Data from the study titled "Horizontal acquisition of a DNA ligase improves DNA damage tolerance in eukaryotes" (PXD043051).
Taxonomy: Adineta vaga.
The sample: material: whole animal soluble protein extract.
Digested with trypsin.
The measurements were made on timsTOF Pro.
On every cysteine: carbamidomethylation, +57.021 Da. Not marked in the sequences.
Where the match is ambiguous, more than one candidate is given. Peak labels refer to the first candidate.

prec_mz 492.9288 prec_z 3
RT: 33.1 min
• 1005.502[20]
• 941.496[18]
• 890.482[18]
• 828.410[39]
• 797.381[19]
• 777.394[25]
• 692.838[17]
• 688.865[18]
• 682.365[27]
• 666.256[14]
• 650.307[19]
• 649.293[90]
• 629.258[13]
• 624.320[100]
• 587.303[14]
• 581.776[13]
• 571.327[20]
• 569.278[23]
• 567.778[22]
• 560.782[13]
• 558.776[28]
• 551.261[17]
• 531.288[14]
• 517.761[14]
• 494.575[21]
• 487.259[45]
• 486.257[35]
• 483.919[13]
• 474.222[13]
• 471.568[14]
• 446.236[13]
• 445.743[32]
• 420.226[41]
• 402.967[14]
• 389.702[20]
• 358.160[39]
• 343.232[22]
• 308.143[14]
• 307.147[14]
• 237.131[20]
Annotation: 624.320 -> y10++, 649.293 -> y5+, 487.259 -> prec-NH3+++, 420.226 -> y3+, 358.160 -> internal-LED, 486.257 -> internal-KLED, 445.743 -> y7++, 558.776 -> y9-H2O++, 682.365 -> b6-H2O+, 777.394 -> y6+, 567.778 -> y9++, 343.232 -> b3+, 1005.502 -> y8+, 890.482 -> y7+, 587.303 -> b5+, 307.147 -> y2+
Rank 1: TKLEDLKNDICK
Estimated confidence: almost certain, 99%
Mods: only the fixed ones; Chemical formula: C62H109N17O22S; Mass error: -0.5 ppm; Intensity explained: 58%; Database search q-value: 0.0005; Residues the ladder does not order: T1-K2, N8-D9, C11-K12